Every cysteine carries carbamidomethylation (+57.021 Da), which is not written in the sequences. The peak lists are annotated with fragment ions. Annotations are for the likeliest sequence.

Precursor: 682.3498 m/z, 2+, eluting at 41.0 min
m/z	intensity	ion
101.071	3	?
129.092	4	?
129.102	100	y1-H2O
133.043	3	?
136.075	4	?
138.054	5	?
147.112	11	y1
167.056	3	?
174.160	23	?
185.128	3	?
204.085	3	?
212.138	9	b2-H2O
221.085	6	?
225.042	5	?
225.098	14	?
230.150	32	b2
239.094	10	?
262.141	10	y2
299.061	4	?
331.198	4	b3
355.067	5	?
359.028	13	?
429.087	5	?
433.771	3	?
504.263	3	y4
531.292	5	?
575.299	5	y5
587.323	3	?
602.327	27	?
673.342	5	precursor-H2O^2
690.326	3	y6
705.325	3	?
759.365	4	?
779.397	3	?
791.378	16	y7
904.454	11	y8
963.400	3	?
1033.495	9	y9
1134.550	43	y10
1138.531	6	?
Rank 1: TKTEITDAEIDK
Probability correct: 99%
Modified residues: none
Elemental formula: C57H98N14O24
Mass error: -2.0 ppm
Bonds covered: 9 of 11
Stretches of unproven order: T1-K2, E9-I10

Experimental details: The peptides result from digestion with trypsin. Instrument: Q Exactive HF, HCD.